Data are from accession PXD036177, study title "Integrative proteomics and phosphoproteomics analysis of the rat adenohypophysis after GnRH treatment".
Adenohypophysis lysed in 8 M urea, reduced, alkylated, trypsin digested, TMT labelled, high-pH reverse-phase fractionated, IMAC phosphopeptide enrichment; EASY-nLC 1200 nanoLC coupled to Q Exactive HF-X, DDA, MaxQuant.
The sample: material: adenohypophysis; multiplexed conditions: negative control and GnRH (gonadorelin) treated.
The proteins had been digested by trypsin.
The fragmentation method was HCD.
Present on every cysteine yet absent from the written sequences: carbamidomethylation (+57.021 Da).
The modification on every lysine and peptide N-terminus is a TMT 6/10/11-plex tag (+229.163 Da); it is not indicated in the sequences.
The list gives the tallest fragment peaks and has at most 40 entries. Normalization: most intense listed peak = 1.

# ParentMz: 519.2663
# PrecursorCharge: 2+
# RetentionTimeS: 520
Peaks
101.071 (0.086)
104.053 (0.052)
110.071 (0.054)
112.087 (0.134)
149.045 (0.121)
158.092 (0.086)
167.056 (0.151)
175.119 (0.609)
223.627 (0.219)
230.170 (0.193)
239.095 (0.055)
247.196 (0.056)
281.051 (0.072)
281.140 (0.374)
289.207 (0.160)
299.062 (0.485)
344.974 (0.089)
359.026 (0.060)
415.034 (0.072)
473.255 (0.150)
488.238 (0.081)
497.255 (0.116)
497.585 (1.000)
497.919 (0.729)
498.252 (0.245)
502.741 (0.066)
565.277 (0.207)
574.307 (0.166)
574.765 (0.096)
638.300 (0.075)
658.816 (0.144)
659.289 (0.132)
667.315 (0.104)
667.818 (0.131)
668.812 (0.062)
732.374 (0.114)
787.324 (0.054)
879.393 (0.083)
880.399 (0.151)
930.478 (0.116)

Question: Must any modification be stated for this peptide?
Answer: No.

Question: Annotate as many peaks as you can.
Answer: {"imm(Q)": 101.071, "imm(M)": 104.053, "imm(R-NH3)": 112.087, "y1-NH3": 158.092, "y1": 175.119, "cleaved tag": 230.170, "b2": 473.255, "y5": 565.277, "b3": 574.307, "b5": 732.374}

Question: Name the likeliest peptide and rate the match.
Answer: QDTGTMR (confidence 0.95)

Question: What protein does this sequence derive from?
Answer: E3 ubiquitin-protein ligase (Dtx1, M0RA58), residues 84 to 90; number of other genes with the same peptide: 1.

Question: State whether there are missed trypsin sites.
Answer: Zero missed sites.

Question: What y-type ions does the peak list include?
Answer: y1 and y5.